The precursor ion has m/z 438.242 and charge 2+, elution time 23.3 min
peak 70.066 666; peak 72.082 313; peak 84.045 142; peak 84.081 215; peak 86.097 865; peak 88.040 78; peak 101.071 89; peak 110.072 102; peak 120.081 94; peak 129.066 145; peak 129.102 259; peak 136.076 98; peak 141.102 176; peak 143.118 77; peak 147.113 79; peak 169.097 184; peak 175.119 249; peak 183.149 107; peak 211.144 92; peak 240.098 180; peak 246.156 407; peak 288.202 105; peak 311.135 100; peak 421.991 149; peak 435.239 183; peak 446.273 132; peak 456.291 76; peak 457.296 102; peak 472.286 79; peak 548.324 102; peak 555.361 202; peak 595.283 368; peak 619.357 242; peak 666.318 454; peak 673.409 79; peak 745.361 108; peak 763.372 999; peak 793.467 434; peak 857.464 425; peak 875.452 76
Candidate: QQALM(ox)LR (firm, 99%)
Share of listed intensity explained: 27%; Bond coverage: 5 of 6; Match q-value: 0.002; Precursor neutral mass: 874.469 Da; Order not fixed by the main ion series: none
Peak identities: immonium L/I (86.097) | y1 (175.119) | y5 (619.357) | y5-CH4SO (555.361) | y3 (435.239) | b2-NH3 (240.098) | immonium Q-NH3 (84.045) | y2 (288.202) | y4 (548.324) | b3-NH3 (311.135) | a1 (101.071)

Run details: Cleavage enzyme: trypsin. Data were collected on Q Exactive Plus.